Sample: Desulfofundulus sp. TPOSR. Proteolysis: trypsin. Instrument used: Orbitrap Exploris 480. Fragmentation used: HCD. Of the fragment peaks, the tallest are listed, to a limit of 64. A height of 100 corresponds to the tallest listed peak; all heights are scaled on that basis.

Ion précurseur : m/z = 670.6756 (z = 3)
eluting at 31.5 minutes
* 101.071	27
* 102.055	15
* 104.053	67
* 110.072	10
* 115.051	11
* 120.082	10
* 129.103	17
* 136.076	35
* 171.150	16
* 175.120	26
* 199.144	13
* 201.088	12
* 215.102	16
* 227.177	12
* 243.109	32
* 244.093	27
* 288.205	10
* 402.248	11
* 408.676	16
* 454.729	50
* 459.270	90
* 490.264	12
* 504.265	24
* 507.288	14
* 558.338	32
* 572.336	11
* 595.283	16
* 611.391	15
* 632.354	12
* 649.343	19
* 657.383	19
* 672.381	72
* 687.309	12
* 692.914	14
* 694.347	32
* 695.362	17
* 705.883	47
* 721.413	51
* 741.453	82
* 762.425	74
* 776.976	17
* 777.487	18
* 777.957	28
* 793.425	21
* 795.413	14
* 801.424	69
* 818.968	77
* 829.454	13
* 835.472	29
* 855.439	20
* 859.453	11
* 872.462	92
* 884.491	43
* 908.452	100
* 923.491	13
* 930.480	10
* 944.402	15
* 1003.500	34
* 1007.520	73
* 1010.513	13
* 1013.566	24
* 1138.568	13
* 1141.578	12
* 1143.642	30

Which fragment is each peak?
y1: 175.120
y2: 288.205
y3: 402.248
y4: 459.270
y5: 558.338
y6: 672.381
y7: 801.424
y8: 872.462
y9: 1003.500
b5: 595.283
b7: 793.425
b8: 908.452
b8 2+: 454.729
b9: 1007.520
b9 2+: 504.265
b10: 1138.568
y8-NH3: 855.439
internal-VV-CO: 171.150
internal-VV: 199.144
internal-AE: 201.088
internal-VD: 215.102
internal-EN: 244.093
immonium Q: 101.071
immonium E: 102.055
immonium M: 104.053
immonium H: 110.072

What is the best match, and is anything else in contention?
LSHQEVVDVMAENVGNLR (confident)

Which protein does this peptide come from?
Probable 6-oxopurine nucleoside phosphorylase (SAMN02745219_01221, A0A1M6EJX7, Desulfofundulus thermosubterraneus), residues 214 to 231.